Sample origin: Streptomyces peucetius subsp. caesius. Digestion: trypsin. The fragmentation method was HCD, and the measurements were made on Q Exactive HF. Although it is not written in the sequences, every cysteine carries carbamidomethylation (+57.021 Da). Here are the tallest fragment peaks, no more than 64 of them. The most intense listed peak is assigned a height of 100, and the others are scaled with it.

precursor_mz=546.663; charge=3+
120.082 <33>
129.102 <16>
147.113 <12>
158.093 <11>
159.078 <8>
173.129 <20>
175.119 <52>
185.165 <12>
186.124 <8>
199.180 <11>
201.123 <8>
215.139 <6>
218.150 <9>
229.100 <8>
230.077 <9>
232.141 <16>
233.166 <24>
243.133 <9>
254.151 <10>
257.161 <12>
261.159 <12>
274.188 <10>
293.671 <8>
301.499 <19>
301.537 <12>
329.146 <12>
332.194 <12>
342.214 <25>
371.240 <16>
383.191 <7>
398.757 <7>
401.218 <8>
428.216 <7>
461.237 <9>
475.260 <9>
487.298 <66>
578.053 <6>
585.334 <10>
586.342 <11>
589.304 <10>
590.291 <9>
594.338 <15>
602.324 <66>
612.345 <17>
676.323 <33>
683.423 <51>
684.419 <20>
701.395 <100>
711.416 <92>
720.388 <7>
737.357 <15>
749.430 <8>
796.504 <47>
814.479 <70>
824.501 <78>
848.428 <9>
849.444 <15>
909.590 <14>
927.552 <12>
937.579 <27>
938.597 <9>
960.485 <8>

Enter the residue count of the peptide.
Residues: 15.

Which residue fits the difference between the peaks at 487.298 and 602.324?
The distance between the peaks is 115.026, which fits the residue mass of aspartate (D), 115.027.

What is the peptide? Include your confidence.
1. LTRPGSVIIVDNVVR (confidence 99%)

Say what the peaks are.
y1-NH3 158.093 | y1 175.119 | b3²⁺ 186.124 | b2 215.139 | internal-DN 230.077 | b5-H2O²⁺ 254.151 | y2-NH3 257.161 | y2 274.188 | internal-VDN 329.146 | b3 371.240 | internal-VDNV 428.216 | y4 487.298 | b6-H2O 594.338 | y5 602.324 | b6 612.345 | a7 683.423 | y6 701.395 | b7 711.416 | a8 796.504 | y7 814.479 | b8 824.501 | a9 909.590 | y8 927.552 | b9 937.579

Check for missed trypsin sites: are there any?
No, none.

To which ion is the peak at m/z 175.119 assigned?
m/z 175.119 is due to y1, that is, the last residue (R), charge 1+.